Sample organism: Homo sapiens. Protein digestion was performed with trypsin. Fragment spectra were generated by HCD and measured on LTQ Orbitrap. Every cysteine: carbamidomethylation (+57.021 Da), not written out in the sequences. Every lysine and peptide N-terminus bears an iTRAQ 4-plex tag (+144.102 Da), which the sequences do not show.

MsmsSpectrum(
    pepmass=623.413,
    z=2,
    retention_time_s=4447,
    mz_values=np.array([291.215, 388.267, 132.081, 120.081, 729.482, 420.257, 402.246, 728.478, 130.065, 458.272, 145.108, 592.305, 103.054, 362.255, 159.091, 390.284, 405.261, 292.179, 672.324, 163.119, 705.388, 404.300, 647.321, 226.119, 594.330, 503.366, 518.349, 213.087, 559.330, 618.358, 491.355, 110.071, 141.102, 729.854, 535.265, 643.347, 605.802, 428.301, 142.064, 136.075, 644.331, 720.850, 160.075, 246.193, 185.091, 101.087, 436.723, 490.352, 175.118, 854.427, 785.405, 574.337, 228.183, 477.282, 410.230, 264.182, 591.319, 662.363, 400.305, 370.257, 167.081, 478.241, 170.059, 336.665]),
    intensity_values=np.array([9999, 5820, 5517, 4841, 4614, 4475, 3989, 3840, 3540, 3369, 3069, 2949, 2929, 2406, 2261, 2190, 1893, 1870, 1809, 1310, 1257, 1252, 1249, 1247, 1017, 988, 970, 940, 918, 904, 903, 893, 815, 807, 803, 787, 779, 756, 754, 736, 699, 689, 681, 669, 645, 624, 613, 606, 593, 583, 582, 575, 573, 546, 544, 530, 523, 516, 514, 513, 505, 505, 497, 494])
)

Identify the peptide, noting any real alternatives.
FIIPQIVK [0.99]

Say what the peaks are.
120.081 immonium F, 145.108 intact tag, 264.182 a1, 291.215 y1, 292.179 b1, 390.284 y2, 405.261 b2, 490.352 a3, 503.366 y3, 518.349 b3, 728.478 y5